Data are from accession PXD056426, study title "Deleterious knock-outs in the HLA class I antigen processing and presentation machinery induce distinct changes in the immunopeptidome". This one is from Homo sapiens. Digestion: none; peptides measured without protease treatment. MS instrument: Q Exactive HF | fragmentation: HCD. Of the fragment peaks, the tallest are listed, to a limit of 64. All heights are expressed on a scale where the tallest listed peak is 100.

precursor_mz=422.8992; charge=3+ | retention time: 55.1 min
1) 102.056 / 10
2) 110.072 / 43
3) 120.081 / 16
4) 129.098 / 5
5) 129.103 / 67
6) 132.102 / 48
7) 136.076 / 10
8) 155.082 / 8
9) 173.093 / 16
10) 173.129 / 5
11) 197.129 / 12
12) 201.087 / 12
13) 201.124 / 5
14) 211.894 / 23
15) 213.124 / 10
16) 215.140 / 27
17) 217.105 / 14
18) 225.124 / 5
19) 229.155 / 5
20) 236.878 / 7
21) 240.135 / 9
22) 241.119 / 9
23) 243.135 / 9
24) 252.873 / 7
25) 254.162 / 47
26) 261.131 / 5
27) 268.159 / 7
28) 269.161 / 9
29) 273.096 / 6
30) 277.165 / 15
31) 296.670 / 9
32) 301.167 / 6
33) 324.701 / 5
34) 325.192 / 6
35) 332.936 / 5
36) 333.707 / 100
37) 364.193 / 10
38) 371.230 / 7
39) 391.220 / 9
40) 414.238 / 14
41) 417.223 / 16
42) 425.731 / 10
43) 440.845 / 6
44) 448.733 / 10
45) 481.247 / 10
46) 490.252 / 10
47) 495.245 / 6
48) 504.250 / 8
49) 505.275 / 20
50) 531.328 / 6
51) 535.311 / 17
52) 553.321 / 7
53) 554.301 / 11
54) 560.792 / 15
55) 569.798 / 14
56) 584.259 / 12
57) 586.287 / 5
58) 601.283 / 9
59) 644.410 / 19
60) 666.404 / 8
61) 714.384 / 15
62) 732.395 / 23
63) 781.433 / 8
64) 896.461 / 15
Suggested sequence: KELDDLRQHL (99%)
Modified residues: none
Precursor mass error: +2.3 ppm
Bond coverage: 8 of 9
From protein: Centrosomal protein of 72 kDa (CEP72, Q9P209)
Location: 511-520
Precursor neutral mass: 1265.676 Da
Residues whose order the peaks leave open: R7-Q8
Ion assignments: 132.102 y1, 269.161 y2, 553.321 y4, 277.165 y4++, 666.404 y5, 333.707 y5++, 781.433 y6, 391.220 y6++, 896.461 y7, 448.733 y7++, 505.275 y8++, 569.798 y9++, 371.230 b3, 601.283 b5, 535.311 y4-H2O, 325.192 y5-NH3++, 560.792 y9-H2O++, 240.135 b2-H2O, 241.119 b2-NH3, 584.259 b5-NH3, 417.223 prec-NH3+++, 215.140 int EL-CO, 225.124 int EL-H2O, 243.135 int EL, 102.056 imm. E, 110.072 imm. H